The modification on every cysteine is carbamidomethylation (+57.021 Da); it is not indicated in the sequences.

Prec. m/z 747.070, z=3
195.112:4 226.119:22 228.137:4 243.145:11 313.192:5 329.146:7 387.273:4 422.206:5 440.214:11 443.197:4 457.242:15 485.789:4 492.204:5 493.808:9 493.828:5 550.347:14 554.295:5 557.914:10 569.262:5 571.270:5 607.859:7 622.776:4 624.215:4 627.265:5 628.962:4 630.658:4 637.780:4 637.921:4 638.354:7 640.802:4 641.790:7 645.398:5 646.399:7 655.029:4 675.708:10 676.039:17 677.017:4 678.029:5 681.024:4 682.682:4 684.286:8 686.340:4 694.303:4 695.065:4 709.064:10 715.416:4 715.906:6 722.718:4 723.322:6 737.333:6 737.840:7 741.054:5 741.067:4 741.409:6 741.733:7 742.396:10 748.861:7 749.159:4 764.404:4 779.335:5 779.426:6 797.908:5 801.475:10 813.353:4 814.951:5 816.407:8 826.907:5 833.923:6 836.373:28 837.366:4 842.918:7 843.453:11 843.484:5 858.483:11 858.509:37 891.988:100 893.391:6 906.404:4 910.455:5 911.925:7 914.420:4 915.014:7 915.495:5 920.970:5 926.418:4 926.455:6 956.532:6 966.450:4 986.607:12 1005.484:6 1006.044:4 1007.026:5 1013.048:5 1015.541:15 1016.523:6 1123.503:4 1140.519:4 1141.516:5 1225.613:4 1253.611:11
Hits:
* DVNKPGAEVDDLKGGVAGGSILK	very high, 99%
Chemical formula: C96H163N27O34
Theoretical neutral mass: 2238.1856 Da
Matched intensity: 48%
Backbone bonds with an ion: 13 of 22
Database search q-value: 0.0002
Assignments:
645.398,y7+
801.475,y9+
858.509,y10+
986.607,y11+
493.808,y11++
550.347,y12++
607.859,y13++
779.426,y16++
814.951,y17++
843.453,y18++
891.988,y19++
1013.048,y21++
675.708,y21+++
329.146,b3+
457.242,b4+
554.295,b5+
910.455,b9+
1140.519,b11+
1253.611,b12+
797.908,b16++
440.214,b4-NH3+
1123.503,b11-NH3+
1225.613,a12+
741.067,p-H2O+++
226.119,internal-PGA
228.137,internal-GVA
243.145,internal-KGG
569.262,internal-PGAEVD
676.039,y21+++ iso1
741.409,p-H2O+++ iso1
1141.516,b11+ iso1

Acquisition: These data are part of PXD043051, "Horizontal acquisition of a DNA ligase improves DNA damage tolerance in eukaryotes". The sample originates from Adineta vaga. Conditions of this sample: material: whole animal soluble protein extract. Enzyme: trypsin. Instrument for these spectra: timsTOF Pro.